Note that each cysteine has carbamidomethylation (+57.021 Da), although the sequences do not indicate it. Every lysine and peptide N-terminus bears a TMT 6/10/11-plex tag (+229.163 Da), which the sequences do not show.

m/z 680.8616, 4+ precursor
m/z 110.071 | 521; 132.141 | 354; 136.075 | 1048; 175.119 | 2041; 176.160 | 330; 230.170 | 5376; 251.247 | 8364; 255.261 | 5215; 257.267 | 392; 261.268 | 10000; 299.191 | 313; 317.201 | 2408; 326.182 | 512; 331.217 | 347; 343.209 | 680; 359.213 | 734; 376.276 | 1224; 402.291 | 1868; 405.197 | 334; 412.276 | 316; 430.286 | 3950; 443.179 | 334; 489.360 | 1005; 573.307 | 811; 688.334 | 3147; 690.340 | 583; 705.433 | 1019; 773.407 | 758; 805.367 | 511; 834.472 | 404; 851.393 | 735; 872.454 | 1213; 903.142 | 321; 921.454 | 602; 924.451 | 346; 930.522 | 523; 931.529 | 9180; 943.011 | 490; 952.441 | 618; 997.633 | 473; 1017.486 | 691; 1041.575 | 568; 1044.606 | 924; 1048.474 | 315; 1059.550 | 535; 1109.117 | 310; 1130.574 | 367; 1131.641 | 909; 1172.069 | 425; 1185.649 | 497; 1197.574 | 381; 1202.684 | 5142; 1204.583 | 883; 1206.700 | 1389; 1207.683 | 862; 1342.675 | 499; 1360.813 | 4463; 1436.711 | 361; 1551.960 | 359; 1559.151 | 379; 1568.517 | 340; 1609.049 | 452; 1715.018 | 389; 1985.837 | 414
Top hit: EVDDYTIRGEDSNPSKIPAR
Conf.: strong
Monoisotopic mass: 2719.4183 Da | Error: -0.4 ppm | Share of listed intensity explained: 23% | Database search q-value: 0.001 | From protein: Rootletin (MGAL_10B030738, A0A8B6DTX0) | Residues: 56-75 | Taxon: Mytilus galloprovincialis | Observed mass: 2719.417 Da
Ion assignments: tag ion 230.17; a2 430.29; b4 688.33; y1 175.12; imm Y 136.08; b3 573.31; b5 851.39; b1 359.21; y3 343.21; b6 952.44; y3-NH3 326.18; y7 997.63; a1 331.22; a6 924.45

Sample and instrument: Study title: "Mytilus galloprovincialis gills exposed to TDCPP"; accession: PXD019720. The biological material was derived from Mytilus galloprovincialis. Conditions of this sample: run type: fraction series; material: gills; mixed conditions: control, solvent control (acetone) and TDCPP 10 µg/L at 7 and 28 days; extract: high pH reversed-phase peptide fraction; fraction: fraction 3. The protein sample was treated with trypsin for digestion. For these measurements the instrument was LTQ Orbitrap Elite.